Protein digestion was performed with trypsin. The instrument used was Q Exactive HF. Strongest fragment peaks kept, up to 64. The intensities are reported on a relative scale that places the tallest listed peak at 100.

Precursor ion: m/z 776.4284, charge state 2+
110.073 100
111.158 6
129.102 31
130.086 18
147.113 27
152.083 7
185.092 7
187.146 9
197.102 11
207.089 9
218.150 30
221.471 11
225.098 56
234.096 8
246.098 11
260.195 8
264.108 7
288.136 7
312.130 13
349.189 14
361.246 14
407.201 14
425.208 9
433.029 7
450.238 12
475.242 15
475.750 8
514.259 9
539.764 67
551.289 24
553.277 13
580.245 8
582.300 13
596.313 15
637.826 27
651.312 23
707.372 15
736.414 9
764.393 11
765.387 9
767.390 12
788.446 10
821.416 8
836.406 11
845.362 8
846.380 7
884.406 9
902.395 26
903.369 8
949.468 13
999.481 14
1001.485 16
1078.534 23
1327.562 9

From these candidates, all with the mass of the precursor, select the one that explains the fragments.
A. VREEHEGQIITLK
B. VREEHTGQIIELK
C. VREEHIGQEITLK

C, peptide VREEHIGQEITLK. In terms of matched b and y ions, the counts are 8 for A, 4 for B and 13 for C.

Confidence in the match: 99%
Fragment matches:
110.07,imm H
129.10,y1-H2O
130.09,y1-NH3
147.11,y1
260.20,y2
361.25,y3
475.24,b8++
514.26,b4
539.76,b9++
596.31,b10++
637.83,b11-H2O++
651.31,b5
764.39,b6
788.45,y7
821.42,b7
949.47,b8
1078.53,b9
Probable second peptide in the scan: HSSIQYEGVTTMAK, charge 2, m/z 776.38; its peaks: y2 218.15, b2 225.10, b3 312.13, y3 349.19, b4 425.21, y4 450.24, y7 707.37, b8 902.40, y9 999.48